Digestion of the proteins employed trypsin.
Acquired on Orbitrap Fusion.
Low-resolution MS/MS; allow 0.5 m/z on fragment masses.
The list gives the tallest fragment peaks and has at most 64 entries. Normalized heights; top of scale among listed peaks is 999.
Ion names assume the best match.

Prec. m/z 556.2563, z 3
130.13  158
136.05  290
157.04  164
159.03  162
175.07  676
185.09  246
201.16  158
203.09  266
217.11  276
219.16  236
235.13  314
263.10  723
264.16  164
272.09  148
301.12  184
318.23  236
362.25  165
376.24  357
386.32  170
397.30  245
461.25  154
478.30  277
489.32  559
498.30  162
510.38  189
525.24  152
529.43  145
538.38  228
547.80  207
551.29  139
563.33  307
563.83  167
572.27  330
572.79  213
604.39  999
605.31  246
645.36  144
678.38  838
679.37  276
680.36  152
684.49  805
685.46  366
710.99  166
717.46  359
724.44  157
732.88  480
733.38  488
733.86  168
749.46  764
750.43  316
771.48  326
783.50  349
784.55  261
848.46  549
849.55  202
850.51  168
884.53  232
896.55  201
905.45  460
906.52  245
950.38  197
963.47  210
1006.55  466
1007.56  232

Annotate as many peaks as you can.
{"imm. Y": 136.05, "y1 or a2": 175.07, "b2-H2O": 185.09, "b2": 203.09, "b3-H2O": 272.09, "y3": 376.24, "y4": 489.32, "y10^2": 572.27, "y5": 604.39, "y5+i": 605.31, "y6": 717.46, "y13^2": 732.88, "y7": 848.46, "y7+i": 849.55, "y8": 905.45, "y8+i": 906.52, "b9": 950.38, "y9": 1006.55, "y9+i": 1007.56}

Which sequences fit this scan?
DSSAYHTGMLDINSR (secure, 99%)

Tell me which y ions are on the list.
y3, y4, y5, y6, y7, y8, y9, y10 and y13.

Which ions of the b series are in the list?
b2 and b9.